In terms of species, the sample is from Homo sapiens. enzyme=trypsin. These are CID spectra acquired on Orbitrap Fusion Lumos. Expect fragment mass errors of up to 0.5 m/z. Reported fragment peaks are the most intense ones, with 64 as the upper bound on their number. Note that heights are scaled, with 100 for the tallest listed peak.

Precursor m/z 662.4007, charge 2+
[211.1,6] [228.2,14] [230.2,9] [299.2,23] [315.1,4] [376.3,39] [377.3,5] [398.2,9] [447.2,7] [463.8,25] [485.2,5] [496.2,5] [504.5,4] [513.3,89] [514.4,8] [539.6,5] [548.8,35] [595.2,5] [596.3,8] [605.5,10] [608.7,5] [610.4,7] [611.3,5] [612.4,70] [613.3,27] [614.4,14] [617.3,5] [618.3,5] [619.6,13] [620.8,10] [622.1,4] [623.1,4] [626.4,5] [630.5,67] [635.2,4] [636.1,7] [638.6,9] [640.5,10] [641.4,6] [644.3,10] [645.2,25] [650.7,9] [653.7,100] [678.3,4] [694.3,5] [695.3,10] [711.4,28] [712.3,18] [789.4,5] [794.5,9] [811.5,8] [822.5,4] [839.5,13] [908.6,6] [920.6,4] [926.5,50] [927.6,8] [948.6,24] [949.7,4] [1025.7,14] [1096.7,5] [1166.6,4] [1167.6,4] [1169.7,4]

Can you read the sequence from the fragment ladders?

The neutral mass is 1322.787 Da for the 2+ precursor at m/z 662.4007.

y ladder as read from the C-terminus, with water plus a proton (19.018) as the base:
y1 376.3: +357.3 = K(+229.16)
y2 513.3: +137.0 = H
y3 612.4: +99.1 = V
y4 711.4: +99.0 = V
y5 839.5: +128.1 = Q
y6 926.5: +87.0 = S
y7 1025.7: +99.2 = V
y8 1096.7: +71.0 = A
Taking the last y ion from MH+ leaves 227.1 = a gap that fits A + R, or L/I + N, or Q + V (order open)

The b series goes from the N-terminus, and its starting value is a proton (1.007):
b2 228.2: +227.2 = a gap that fits A + R, or L/I + N, or Q + V (order open)
b3 299.2: +71.0 = A
b4 398.2: +99.0 = V
b5 485.2: +87.0 = S
b6 613.3: +128.1 = Q
b8 811.5: +198.2 = a gap that fits P + T, or V + V (order open)
b9 948.6: +137.1 = H
Last b -> MH+ - H2O (whole peptide): 357.2 = K(+229.16)

Reading, N- to C-terminus: {227.2}AVSQVVHK(+229.16) (unresolved stretches are given as masses).

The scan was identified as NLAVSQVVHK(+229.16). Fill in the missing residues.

- NL: calculated 227.127, observed 227.2
The peptide's calculated mass is 1322.787 Da.

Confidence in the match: secure
Interpreted peaks: 376.3 = y1 | 513.3 = y2 | 612.4 = y3 | 711.4 = y4 | 839.5 = y5 | 926.5 = y6 | 463.8 = y6^2+ | 1025.7 = y7 | 1096.7 = y8 | 548.8 = y8^2+ | 605.5 = y9^2+ | 228.2 = b2 | 299.2 = b3 | 398.2 = b4 | 485.2 = b5 | 613.3 = b6 | 811.5 = b8 | 948.6 = b9 | 496.2 = y2-NH3 | 822.5 = y5-NH3 | 908.6 = y6-H2O | 211.1 = b2-NH3 | 596.3 = b6-NH3 | 794.5 = b8-NH3 | 920.6 = a9 | 653.7 = precursor-H2O^2+ | 377.3 = y1 iso1 | 514.4 = y2 iso1 | 614.4 = b6 iso1 | 927.6 = y6 iso1 | 949.7 = b9 iso1